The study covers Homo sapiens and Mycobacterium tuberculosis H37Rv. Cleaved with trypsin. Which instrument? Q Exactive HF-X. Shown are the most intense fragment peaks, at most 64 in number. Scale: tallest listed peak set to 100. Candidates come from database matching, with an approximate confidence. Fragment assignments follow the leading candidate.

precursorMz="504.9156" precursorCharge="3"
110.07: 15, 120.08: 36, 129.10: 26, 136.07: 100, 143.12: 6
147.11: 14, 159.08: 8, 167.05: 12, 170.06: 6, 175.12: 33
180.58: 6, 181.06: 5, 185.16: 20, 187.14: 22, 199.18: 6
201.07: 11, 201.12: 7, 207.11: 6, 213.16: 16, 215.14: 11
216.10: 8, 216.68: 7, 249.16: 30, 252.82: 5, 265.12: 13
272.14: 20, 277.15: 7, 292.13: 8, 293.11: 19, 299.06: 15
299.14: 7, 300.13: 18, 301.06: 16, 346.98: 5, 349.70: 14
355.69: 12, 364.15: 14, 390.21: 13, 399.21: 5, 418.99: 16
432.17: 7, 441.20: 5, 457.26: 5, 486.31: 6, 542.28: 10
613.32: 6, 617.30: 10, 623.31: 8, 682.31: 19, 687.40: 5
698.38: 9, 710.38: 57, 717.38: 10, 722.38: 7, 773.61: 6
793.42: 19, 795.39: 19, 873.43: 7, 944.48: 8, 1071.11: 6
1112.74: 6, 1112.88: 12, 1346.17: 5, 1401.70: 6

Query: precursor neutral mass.
Computed: 1511.725 Da. Method: (m/z − 1.00728) × 3.

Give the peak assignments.
- 136.07: imm(Y)
- 710.38: y6
- 175.12: y1
- 249.16: a2
- 110.07: imm(H)
- 364.15: internal YEA
- 355.69: y6++
- 542.28: y4
- 944.48: y8
- 873.43: y7
- 277.15: b2
- 613.32: y5
- 399.21: internal PAMV

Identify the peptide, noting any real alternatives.
LYYEAYPAMVHR
Confidence in the match: confident